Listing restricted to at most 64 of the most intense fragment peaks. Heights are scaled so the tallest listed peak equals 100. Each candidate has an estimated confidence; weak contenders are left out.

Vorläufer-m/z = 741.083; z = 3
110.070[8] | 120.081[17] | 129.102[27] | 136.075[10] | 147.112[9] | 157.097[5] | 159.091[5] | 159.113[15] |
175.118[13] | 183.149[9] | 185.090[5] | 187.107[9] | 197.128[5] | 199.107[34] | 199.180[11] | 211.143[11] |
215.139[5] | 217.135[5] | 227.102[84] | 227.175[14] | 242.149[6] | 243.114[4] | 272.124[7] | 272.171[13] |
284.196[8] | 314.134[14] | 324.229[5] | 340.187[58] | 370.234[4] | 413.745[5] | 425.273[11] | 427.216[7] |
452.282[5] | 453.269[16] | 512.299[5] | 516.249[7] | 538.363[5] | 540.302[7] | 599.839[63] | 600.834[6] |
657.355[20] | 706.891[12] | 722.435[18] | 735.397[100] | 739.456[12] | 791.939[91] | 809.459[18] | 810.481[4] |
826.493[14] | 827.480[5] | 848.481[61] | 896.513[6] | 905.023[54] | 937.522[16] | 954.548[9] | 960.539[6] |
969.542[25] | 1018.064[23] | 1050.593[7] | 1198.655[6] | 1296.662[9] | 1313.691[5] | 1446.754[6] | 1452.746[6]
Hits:
1. VSPELLLGVDMLQSPLTRPR 99%
PTMs: none
Molecular formula: C98H169N27O29S
Bond coverage: 14 of 19
Neutral mass: 2220.227 Da
Order taken from the database: V1-S2, M11-L12, P15-R18
Peak annotations:
129.102,internal GV-28
157.097,internal GV
159.113,a2
175.118,y1
183.149,internal PL-28
185.090,internal SP
187.107,b2
197.128,internal LT-18
199.107,internal PE-28
199.180,internal LL-28
211.143,internal PL
215.139,internal LT
227.102,internal PE
227.175,internal LL
242.149,internal LQ
272.124,internal GVD
272.171,y2
284.196,internal LLG
314.134,internal SPE
340.187,internal PEL
370.234,y6(2+)
413.745,y7(2+)
427.216,internal SPEL
453.269,internal PELL
512.299,y4-17
599.839,y10(2+)
657.355,y11(2+)
706.891,y12(2+)
722.435,y6-17
735.397,y13(2+)
739.456,y6
791.939,y14(2+)
809.459,y7-17
826.493,y7
848.481,y15(2+)
896.513,y16-17(2+)
905.023,y16(2+)
937.522,y8-17
954.548,y8
960.539,y17-18(2+)
969.542,y17(2+)
1018.064,y18(2+)
1050.593,y9-17
1296.662,y11-17
1313.691,y11
1452.746,y13-17

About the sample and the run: Sample conditions: run type: standard. Frag. method: HCD. Origin: chemical peptide synthesis.